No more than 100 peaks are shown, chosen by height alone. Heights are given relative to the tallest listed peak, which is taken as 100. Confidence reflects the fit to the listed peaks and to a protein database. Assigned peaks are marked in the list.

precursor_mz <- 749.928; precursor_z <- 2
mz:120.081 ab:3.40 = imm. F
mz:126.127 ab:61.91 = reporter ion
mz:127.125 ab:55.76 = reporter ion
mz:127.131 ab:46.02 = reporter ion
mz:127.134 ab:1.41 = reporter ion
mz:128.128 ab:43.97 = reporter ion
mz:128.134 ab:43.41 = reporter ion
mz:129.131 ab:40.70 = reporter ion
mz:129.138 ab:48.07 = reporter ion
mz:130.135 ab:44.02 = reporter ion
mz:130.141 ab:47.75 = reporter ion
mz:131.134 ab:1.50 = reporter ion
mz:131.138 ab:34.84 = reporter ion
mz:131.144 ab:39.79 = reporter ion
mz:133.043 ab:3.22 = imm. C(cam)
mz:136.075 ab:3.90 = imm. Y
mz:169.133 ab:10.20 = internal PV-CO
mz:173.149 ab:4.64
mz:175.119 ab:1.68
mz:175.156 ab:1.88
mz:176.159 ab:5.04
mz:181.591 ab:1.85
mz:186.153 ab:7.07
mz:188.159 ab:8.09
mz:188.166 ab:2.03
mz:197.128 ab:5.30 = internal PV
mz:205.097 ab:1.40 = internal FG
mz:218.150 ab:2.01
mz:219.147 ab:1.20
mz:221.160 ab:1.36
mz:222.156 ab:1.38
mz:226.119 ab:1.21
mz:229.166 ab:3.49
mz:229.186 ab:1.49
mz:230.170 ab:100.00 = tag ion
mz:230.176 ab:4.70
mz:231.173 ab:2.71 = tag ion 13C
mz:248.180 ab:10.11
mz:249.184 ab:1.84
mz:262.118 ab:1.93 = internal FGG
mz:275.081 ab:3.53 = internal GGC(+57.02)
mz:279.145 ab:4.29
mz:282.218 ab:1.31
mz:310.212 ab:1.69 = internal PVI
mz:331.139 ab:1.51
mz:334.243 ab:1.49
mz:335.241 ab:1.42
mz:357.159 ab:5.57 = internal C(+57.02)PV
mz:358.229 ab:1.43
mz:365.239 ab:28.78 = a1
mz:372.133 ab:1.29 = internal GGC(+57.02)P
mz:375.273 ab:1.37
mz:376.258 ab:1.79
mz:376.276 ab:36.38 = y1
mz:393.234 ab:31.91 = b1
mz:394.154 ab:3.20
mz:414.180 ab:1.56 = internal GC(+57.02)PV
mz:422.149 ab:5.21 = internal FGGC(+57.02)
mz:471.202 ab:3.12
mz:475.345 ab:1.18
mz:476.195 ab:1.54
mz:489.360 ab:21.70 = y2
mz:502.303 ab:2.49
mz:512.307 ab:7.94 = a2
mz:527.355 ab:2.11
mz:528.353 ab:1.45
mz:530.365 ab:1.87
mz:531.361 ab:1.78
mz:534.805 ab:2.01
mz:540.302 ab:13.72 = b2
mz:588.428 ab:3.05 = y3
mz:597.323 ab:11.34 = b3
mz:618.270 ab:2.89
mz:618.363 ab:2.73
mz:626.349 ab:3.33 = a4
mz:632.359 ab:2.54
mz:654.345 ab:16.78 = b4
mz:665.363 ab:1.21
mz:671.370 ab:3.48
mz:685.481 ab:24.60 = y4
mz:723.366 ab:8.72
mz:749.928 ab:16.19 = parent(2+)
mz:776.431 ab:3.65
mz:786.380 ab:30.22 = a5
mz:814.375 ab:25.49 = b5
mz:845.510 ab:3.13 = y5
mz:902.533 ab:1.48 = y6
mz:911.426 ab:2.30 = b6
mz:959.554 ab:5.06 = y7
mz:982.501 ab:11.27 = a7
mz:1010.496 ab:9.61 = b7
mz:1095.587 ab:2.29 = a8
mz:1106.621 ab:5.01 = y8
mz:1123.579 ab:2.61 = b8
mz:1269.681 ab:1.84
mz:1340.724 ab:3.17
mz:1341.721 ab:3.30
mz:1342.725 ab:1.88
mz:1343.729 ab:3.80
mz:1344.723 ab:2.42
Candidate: (+229.16)-YFGGC(+57.02)PVIK(+229.16)
Estimated probability: 99%
Other candidates: none
Molecular formula: C65[13C]8H113N13[15N]2O16S | Calculated monoisotopic mass: 1497.8420 Da | Intensity explained: 88% | Cleavages seen: 8 of 8 | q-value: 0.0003 | Organism: Rattus norvegicus | Observed mass: 1497.841 Da | Residues the ladder does not order: none

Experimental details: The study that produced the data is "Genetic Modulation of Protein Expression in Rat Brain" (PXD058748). Sampled organism(s): Rattus norvegicus. Peptides were produced with trypsin as the protease. Spectra from Orbitrap Fusion, fragmentation method HCD.